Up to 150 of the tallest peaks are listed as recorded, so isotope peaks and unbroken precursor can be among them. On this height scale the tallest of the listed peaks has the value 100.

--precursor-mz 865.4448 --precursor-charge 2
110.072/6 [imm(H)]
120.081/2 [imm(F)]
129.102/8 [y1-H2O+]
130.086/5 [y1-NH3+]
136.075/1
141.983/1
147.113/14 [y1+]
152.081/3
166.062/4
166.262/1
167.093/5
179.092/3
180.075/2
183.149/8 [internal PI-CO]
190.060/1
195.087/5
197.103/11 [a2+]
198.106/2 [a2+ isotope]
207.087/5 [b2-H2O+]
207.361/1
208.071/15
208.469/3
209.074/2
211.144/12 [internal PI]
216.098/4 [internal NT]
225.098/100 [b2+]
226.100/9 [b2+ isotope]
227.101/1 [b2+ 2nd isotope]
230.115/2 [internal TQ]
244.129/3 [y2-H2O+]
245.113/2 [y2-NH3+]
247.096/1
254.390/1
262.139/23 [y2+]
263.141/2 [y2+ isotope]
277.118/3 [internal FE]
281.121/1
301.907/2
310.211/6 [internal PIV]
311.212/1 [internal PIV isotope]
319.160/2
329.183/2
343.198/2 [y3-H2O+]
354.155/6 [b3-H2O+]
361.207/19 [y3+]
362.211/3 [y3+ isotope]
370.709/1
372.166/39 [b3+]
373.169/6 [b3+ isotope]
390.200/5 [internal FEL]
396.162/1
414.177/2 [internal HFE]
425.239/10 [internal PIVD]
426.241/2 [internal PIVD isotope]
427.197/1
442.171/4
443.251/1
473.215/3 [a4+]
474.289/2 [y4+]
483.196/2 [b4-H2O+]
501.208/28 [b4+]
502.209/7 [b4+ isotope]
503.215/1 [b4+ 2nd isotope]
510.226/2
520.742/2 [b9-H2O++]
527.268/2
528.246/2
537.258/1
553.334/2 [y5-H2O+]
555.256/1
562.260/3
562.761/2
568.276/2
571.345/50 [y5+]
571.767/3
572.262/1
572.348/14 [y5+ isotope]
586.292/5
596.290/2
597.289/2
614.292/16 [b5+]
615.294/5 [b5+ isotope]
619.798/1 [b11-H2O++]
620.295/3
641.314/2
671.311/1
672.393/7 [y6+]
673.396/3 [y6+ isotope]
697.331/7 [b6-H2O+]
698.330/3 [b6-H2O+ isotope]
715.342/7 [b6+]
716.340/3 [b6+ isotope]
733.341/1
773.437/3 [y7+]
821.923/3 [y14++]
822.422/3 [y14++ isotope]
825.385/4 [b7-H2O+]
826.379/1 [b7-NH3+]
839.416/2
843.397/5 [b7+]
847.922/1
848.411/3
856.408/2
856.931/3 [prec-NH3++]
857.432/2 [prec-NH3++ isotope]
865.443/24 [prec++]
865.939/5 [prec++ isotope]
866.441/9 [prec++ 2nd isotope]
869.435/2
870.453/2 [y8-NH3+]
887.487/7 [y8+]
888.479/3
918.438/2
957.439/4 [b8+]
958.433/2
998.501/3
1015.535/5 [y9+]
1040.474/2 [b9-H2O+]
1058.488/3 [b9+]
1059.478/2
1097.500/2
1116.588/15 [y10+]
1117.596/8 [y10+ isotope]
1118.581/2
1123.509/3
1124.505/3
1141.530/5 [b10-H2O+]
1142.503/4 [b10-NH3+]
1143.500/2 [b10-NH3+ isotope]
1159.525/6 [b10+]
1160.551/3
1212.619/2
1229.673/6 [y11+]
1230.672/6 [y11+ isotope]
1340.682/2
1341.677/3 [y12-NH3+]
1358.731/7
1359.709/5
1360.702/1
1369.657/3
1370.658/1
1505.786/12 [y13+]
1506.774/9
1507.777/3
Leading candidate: SHFELTQNTTPIVDK [firm, 99%]
Modifications: none
Molecular formula: C76H120N20O26
Precursor error: +3.9 ppm
Intensity explained: 79%
Bond coverage: 14 of 14
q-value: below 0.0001
Measured neutral mass: 1728.875 Da
Order not shown by the fragments: none

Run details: Proteolysis: trypsin. Mass spectrometer: Q Exactive. Fragmentation method: HCD.